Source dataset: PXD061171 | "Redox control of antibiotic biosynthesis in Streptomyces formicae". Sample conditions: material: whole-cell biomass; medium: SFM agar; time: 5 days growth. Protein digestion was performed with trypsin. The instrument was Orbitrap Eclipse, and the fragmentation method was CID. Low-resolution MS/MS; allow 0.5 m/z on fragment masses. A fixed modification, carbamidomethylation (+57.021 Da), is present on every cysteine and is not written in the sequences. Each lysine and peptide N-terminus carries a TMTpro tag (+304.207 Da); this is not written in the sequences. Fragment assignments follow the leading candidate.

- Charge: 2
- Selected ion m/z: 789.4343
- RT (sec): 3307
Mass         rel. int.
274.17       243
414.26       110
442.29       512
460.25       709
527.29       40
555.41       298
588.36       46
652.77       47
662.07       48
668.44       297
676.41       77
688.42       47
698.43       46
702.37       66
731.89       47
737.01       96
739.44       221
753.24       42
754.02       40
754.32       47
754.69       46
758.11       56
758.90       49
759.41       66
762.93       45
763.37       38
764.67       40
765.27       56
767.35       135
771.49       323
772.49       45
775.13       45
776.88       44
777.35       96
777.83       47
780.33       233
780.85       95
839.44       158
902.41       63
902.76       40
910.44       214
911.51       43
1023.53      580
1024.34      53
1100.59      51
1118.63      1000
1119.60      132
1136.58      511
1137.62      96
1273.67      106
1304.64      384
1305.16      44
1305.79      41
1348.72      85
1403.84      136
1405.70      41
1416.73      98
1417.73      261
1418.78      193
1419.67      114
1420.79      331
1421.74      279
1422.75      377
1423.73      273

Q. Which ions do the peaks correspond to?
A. y2 = 274.17, a1 = 414.26, b1 = 442.29, y4 = 460.25, a2 = 527.29, b2 = 555.41, b8++ = 588.36, b3 = 668.44, y6 = 676.41, b10++ = 702.37, b4 = 739.44, precursor-H2O++ = 780.33, y7 = 839.44, b5 = 902.41, y8 = 910.44, y8 isotope = 911.51, y9 = 1023.53, y9 isotope = 1024.34, b7-H2O = 1100.59, b7 = 1118.63, y10 = 1136.58, y10 isotope = 1137.62, b9 = 1304.64, b10 = 1403.84

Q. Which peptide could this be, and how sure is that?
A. HIIAYTDGEVR
Probability: 99%

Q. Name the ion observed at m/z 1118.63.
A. m/z 1118.63: b7, the first 7 residues (HIIAYTD), charge 1+.

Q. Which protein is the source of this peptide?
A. NUDIX hydrolase (KY5_3965c, A0A291QBZ0), residues 87 to 97.